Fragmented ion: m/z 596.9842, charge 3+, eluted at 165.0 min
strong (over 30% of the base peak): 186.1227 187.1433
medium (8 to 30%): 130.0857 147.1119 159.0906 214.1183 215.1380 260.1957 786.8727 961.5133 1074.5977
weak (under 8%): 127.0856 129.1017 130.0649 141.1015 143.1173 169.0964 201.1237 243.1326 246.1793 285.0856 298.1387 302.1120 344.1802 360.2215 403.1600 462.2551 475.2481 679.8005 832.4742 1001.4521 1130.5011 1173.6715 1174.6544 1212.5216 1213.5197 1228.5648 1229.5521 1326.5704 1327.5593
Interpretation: NVWDTVIEELKSDLK, probability 99%
Modifications: none; Molecular formula: C80H129N19O27; Mass error: +0.1 ppm; Backbone bonds with an ion: 8 of 14; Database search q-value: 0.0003; Residues the ladder does not order: N1-V2, W3-T5, E9-K11, S12-D13
Fragment annotation: 147.1119 y1, 260.1957 y2, 462.2551 y4, 832.4742 y7, 961.5133 y8, 1074.5977 y9, 1173.6715 y10, 214.1183 b2, 129.1017 y1-H2O, 130.0857 y1-NH3, 186.1227 a2, 403.1600 internal-WDT, 159.0906 Imm-W

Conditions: The sample is from Saccharomyces cerevisiae. The sample: material: whole cell lysate, affinity pulldown eluate; medium: YPD; time: mid-exponential phase. Protease: trypsin. The mass spectrometer was Q Exactive.